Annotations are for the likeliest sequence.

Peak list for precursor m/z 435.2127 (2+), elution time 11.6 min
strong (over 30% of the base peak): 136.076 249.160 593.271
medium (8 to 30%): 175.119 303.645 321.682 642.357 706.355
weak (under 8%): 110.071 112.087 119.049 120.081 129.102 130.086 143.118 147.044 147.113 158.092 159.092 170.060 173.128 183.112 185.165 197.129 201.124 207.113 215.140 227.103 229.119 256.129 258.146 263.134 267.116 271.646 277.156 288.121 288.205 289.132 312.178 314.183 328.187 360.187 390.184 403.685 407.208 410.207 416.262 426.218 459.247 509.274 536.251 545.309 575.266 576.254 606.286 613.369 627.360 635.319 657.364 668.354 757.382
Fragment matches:
| m/z | ion |
|---|---|
| 175.119 | y1 +R |
| 407.208 | y3 +TM |
| 536.251 | y4 +E |
| 593.271 | y5 +G |
| 706.355 | y6 +I |
| 277.156 | b2 +YI |
| 158.092 | y1-NH3 |
| 289.132 | y2-NH3 |
| 390.184 | y3-NH3 |
| 575.266 | y5-H2O |
| 249.160 | a2 |
| 288.121 | int. GET |
| 112.087 | imm R-NH3 |
| 136.076 | imm Y |
Plausible peptides: {"YIGETMR": 0.65, "YLGETMR": 0.30}

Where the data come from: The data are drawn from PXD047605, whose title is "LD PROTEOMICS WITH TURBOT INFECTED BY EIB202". Organism(s): Scophthalmus maximus. Recorded for this sample: material: liver lipid droplets; time: 48 hours post-injection; treatment: PBS injection (control). Proteolytic enzyme: trypsin. These are HCD spectra acquired on Q Exactive HF.